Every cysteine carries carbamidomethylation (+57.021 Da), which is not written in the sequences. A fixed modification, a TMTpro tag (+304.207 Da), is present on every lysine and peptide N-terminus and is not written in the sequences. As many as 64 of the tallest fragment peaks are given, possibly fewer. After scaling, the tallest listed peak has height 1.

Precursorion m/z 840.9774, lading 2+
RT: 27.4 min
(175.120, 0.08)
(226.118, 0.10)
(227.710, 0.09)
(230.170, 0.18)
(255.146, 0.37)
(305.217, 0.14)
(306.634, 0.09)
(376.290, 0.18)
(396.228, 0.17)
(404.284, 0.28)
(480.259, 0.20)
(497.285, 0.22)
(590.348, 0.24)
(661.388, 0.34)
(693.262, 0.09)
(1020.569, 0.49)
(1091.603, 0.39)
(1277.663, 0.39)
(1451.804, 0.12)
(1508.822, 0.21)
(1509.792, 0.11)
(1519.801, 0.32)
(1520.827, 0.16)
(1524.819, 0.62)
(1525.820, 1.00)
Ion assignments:
  1020.569 y9
  1091.603 y10
  1277.663 y12
  255.146 y2-NH3
  661.388 b4
  404.284 b1
  590.348 b3
  497.285 y4
  480.259 y4-NH3
  376.290 a1
  396.228 internal PGLQ
  305.217 whole tag
  226.118 internal QP
  175.120 y1
Match: VGEAPGLQQPQPR
Certainty: 90%
Alternatives: none in contention
Monoisotopic mass: 1679.9280 Da
Precursor error: +7.3 ppm
Cleavages seen: 5 of 12
Species: Mus musculus

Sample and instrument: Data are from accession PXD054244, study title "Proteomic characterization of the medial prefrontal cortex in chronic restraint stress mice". The sample was sourced from Mus musculus. Experimental condition: material: medial prefrontal cortex. The sample was digested using trypsin. The data come from Orbitrap Fusion Lumos.